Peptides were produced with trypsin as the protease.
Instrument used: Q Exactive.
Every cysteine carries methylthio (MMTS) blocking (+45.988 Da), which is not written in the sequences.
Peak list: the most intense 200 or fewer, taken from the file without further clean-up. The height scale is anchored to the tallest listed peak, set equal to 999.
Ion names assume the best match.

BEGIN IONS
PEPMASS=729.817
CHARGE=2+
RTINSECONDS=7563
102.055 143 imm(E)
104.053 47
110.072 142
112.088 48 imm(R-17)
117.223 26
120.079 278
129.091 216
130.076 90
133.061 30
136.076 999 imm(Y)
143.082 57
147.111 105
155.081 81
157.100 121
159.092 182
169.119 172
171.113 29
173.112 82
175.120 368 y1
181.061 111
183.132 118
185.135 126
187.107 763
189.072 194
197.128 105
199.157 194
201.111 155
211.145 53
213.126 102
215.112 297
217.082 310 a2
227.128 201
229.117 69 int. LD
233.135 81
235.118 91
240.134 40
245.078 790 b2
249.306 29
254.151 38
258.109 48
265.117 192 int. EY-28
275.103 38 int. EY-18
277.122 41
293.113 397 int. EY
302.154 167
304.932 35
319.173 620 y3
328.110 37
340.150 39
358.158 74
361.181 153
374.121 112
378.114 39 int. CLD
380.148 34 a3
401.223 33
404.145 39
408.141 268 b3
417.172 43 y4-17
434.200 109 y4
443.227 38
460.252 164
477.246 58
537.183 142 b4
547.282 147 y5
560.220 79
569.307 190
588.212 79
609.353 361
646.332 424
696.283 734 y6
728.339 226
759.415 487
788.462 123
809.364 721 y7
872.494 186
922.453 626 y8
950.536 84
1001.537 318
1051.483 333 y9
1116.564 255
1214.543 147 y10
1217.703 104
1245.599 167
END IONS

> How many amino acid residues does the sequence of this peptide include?
A total of 12 residues.

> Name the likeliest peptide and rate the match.
DEYELLCLDGSR
Match confidence: 0.99
Looks chimeric with: DVEDEILWVGER (2+), giving 361.181 is y3, 460.252 is y4, 588.212 is b5, 646.332 is y5, 759.415 is y6, 872.494 is y7, 1001.537 is y8, 1116.564 is y9